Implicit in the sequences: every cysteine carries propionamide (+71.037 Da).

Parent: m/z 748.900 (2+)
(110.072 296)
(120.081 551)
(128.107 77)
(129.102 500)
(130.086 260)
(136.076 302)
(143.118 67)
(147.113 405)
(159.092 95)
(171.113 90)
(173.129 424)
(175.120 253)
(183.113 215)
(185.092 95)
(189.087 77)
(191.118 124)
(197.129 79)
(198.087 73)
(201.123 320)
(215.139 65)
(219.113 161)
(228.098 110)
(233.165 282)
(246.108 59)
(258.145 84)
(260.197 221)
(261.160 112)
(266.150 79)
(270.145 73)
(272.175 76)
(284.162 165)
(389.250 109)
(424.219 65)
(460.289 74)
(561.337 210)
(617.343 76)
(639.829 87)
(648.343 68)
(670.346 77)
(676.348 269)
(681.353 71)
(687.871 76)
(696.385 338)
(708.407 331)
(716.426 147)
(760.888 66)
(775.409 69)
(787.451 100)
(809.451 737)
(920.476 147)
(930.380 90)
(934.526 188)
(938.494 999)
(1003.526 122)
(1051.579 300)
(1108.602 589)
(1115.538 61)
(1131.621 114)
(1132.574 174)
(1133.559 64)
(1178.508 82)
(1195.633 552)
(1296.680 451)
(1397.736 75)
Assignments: y(1) = 175.120, y(3) = 389.250, y(4) = 460.289, y(5) = 561.337, y(6) = 708.407, y(7) = 809.451, y(8) = 938.494, y(9) = 1051.579, y(10) = 1108.602, y(11) = 1195.633, y(12) = 1296.680, y(13) = 1397.736, b(2) = 201.123, y(8)-H2O = 920.476, b(2)-H2O = 183.113, b(3)-H2O = 284.162, b(7)-H2O = 670.346, a(2) = 173.129, GL-CO internal = 143.118, GL internal = 171.113, TS internal = 189.087, TL-H2O internal = 197.129, TL internal = 215.139, TSG-H2O internal = 228.098, TSG internal = 246.108, SGL internal = 258.145, F immonium = 120.081
Hits:
* VTTSGLETFTATLR, probability 0.99
Mods: none; Theoretical neutral mass: 1495.7882 Da; Share of listed intensity explained: 56%; Residues the ladder does not order: T12-L13

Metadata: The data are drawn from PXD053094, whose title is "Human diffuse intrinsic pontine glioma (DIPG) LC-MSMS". The material is from Homo sapiens. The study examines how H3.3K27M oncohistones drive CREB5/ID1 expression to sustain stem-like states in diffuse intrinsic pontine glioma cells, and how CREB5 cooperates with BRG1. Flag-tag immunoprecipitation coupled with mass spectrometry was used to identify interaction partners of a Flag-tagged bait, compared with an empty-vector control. Experimental condition: material: anti-Flag immunoprecipitate from whole-cell lysate; extract: Flag affinity pull-down, SDS-PAGE gel bands. The proteins had been digested by trypsin. The fragmentation method was HCD, and the measurements were made on Q Exactive HF.